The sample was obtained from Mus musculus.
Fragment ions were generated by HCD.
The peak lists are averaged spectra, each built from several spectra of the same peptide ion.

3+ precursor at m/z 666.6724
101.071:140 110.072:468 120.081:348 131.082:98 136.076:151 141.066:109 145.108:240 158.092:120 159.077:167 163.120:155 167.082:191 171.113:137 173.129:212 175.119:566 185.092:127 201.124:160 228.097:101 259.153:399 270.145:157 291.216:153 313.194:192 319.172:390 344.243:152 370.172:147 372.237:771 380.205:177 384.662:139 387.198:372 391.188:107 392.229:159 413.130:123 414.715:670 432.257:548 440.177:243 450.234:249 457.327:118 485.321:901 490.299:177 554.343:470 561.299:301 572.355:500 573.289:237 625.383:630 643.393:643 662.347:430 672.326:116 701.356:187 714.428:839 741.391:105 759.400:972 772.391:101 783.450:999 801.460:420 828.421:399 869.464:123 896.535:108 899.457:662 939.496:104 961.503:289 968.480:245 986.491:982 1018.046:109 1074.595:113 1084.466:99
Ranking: {"(itraq4)-NIISAASLSAS(ph)PTELGSR": "very strong, 99%"}
Modifications: an iTRAQ 4-plex tag on the N-terminus and phosphorylation on S11; Calculated mass: 1996.9952 Da; Matched intensity: 74%; Source protein: Protein PRRC2B (Prrc2b, Q7TPM1)
Ions assigned:
  131.082 int(SA-CO)
  141.066 int(SA-H2O)
  145.108 whole tag
  158.092 y(1)-NH3
  159.077 int(SA)
  171.113 int(LG)
  173.129 int(IS-CO)
  175.119 y(1)
  201.124 int(IS)
  259.153 b(1)
  319.172 y(3)
  344.243 a(2)
  372.237 b(2)
  380.205 y(7)^2
  414.715 y(8)-H3PO4^2
  432.257 y(4)
  450.234 y(9)-H3PO4^2
  457.327 a(3)
  485.321 b(3)
  554.343 b(4)-H2O
  561.299 y(5)
  572.355 b(4)
  625.383 b(5)-H2O
  643.393 b(5)
  662.347 y(6)
  714.428 b(6)
  741.391 y(7)-H2O
  759.400 y(7)
  783.450 b(7)-H2O
  801.460 b(7)
  828.421 y(8)-H3PO4
  896.535 b(8)-H2O
  899.457 y(9)-H3PO4
  986.491 y(10)-H3PO4
  1084.466 y(10)